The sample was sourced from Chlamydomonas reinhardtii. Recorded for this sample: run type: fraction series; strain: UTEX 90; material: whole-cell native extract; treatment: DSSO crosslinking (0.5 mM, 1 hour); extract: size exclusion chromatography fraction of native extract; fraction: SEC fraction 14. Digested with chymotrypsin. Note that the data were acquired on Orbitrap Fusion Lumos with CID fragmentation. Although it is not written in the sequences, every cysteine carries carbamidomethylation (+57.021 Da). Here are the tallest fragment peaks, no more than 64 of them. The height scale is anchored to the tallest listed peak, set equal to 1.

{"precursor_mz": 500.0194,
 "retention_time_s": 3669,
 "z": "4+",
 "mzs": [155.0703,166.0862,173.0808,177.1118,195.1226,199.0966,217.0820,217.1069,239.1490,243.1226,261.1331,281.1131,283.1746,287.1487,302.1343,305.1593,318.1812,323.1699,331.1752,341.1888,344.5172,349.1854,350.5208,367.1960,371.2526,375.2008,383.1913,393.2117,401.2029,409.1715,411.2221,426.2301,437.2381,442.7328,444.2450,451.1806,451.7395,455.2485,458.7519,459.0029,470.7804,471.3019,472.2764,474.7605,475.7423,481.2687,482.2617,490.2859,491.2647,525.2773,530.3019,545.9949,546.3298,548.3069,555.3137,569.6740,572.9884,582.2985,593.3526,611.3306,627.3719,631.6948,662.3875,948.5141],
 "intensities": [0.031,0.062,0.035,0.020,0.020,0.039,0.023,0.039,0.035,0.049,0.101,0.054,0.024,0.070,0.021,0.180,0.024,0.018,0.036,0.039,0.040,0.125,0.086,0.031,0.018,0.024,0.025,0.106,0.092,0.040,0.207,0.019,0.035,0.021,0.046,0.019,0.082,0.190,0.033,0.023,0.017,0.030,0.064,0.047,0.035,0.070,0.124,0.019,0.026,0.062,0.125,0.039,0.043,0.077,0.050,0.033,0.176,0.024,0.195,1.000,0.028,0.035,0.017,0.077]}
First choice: ARHNEIQTVNIKALGADF (90%)
PTMs: none
Elemental formula: C87H141N27O27
Calculated monoisotopic mass: 1996.0490 Da
Precursor mass error: -0.3 ppm
Intensity explained: 42%
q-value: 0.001
Observed mass: 1996.048 Da
Fragment annotation:
ion	m/z
y1	166.0862
y2	281.1131
y4	409.1715
y9	948.5141
y9++	474.7605
y17++++	482.2617
b8++	475.7423
b9++	525.2773
b9+++	350.5208
b10++	582.2985
b11+++	426.2301
b14+++	530.3019
b16+++	572.9884
b17+++	611.3306